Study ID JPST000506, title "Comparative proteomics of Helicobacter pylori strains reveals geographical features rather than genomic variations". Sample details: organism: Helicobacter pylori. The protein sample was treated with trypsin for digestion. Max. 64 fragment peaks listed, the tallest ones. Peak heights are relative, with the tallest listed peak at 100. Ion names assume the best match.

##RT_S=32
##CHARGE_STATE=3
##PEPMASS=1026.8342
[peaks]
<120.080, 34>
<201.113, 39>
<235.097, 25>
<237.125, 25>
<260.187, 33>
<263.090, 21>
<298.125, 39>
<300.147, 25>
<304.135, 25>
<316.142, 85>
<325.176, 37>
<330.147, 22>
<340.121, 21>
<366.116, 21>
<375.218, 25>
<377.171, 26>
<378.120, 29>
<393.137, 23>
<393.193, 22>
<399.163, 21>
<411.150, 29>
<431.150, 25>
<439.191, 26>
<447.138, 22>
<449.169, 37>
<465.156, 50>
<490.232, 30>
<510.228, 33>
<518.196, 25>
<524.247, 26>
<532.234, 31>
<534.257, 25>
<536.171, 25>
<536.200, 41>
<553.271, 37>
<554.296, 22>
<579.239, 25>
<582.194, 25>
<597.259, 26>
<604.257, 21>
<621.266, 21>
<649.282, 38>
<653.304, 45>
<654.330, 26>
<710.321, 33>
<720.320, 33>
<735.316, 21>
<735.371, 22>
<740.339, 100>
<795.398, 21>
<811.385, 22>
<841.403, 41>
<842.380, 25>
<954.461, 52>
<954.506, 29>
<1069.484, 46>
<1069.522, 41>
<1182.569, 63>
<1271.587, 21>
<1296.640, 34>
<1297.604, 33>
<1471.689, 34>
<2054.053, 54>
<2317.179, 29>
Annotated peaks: [(375.218, "y3 +DLK"), (653.304, "y5 +YD"), (740.339, "y6 +S"), (841.403, "y7 +T"), (954.461, "y8 +L"), (1069.522, "y9 +D"), (1182.569, "y10 +L"), (1296.640, "y11 +N"), (2317.179, "y21"), (316.142, "b3 +LSD"), (649.282, "b6 +FDA"), (1271.587, "b12"), (1471.689, "b14 +SI"), (795.398, "y14-H2O++"), (340.121, "int SN(deam)H"), (439.191, "int SN(deam)HV"), (465.156, "int SDFD"), (120.080, "F immonium")]
First choice: LSDFDAIASN(deam)HVSITPLNLDLTSYDDLK
Confidence: 0.60
Competing matches: LSDFDAIASNHVSITPLNLDLTSYDDLK isolated at M+1 (confidence 0.20)
The extra dalton could be deamidation or an isotope peak.